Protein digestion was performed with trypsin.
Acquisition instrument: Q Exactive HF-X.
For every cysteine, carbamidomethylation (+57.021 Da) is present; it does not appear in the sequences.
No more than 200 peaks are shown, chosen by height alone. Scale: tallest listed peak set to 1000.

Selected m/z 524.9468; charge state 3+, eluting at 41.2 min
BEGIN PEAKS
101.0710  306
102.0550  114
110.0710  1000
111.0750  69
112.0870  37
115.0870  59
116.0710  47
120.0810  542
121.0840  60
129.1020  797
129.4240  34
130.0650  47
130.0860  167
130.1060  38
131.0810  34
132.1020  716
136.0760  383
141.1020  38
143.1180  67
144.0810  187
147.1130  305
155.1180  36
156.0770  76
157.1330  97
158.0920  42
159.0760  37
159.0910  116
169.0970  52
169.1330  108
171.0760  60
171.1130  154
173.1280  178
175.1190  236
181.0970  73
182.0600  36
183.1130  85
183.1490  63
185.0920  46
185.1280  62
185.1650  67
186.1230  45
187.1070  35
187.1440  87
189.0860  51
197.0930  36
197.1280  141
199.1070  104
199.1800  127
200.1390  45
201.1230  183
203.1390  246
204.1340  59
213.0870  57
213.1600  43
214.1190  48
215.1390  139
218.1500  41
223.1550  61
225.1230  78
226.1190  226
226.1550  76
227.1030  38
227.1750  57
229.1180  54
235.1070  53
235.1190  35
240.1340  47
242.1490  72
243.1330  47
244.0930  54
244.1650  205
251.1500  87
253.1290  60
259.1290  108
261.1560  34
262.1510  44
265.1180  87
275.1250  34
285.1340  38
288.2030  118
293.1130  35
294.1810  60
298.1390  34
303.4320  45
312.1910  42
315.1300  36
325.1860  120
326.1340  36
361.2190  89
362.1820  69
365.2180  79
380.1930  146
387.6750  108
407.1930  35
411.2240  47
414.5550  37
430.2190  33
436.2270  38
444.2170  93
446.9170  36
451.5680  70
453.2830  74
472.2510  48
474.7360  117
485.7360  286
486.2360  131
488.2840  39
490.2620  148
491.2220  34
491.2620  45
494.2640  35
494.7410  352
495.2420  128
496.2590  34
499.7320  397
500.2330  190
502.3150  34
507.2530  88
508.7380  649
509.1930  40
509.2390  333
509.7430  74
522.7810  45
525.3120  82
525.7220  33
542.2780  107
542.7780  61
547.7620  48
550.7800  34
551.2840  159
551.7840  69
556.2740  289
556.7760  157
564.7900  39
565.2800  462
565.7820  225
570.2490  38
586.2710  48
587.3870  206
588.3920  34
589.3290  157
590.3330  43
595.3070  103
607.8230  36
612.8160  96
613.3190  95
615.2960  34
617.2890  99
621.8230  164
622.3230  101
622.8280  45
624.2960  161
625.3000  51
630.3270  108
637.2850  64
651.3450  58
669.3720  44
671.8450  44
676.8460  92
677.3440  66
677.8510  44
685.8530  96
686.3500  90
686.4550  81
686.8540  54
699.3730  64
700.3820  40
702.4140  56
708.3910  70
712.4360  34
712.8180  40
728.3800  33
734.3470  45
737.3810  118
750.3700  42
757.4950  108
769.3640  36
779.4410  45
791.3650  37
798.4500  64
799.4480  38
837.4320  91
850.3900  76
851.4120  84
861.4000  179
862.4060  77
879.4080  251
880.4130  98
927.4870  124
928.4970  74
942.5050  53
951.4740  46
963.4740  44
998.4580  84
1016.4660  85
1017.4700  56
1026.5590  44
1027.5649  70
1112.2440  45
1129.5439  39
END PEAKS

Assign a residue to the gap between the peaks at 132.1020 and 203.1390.
Measured gap 71.0370 versus residue mass 71.0371: a match to alanine (A).

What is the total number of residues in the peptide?
A total of 13 residues.

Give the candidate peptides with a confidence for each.
#1 EIHHSFQHLLQAL | firm

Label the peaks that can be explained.
ion	m/z
imm. Q	101.07
a1	102.06
imm. H	110.07
imm. H 13C	111.08
imm. F	120.08
imm. F 13C	121.08
y1	132.10
y2-H2O	185.13
y2	203.14
a2	215.14
b2-H2O	225.12
b2	243.13
b4²⁺	259.13
b3-H2O	362.18
b3	380.19
b8-H2O²⁺	499.73
b8-H2O²⁺ 13C	500.23
b8²⁺	508.74
b8²⁺ 13C	509.24
b8²⁺ 13C2	509.74
b9-H2O²⁺	556.27
b9-H2O²⁺ 13C	556.78
b9²⁺	565.28
b9²⁺ 13C	565.78
b5-H2O	586.27
b10-H2O²⁺	612.82
b10-H2O²⁺ 13C	613.32
b10²⁺	621.82
b10²⁺ 13C	622.32
b10²⁺ 13C2	622.83
b11-H2O²⁺	676.85
b11-H2O²⁺ 13C	677.34
b11-H2O²⁺ 13C2	677.85
b11²⁺	685.85
b11²⁺ 13C	686.35
b11²⁺ 13C2	686.85
a7	851.41
b7-H2O	861.40
b7-H2O 13C	862.41
b7	879.41
b7 13C	880.41
b8-H2O	998.46
b8	1016.47
b8 13C	1017.47
b9	1129.54

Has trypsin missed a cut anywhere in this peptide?
No missed cleavages.

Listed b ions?
b2, b3, b4, b7, b8, b9, b10 and b11.